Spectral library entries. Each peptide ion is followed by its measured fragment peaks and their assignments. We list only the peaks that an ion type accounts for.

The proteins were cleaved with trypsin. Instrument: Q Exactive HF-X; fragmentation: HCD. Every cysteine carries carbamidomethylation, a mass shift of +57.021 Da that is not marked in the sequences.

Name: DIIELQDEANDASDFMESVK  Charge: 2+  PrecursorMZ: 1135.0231
147.115;15.3 = y1
201.126;33.4 = a2
229.121;68.8 = b2
333.218;27.8 = y3
342.207;53.9 = b3
356.222;16.1 = int(IIE)
462.262;21.7 = y4
471.251;100.0 = b4
584.337;26.1 = b5
593.303;23.1 = y5
740.373;18.8 = y6
942.432;26.3 = y8
1013.476;23.7 = y9
1027.503;79.6 = b9
1128.498;18.0 = y10
1242.544;32.2 = y11
1313.582;29.3 = y12
1557.658;30.4 = y14
Chance of being right: 99%

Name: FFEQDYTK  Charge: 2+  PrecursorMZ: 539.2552
101.073;54.8 = imm. Q
120.083;100.0 = imm. F
129.104;37.7 = y1-H2O
130.088;20.9 = y1-NH3
136.078;20.1 = imm. Y
147.115;42.0 = y1
248.163;11.3 = y2
267.153;34.6 = a2
295.148;5.4 = b2
411.230;8.5 = y3
654.320;8.0 = y5
765.353;7.6 = y6-H2O
783.363;24.2 = y6
930.429;12.0 = y7
Chance of being right: 99%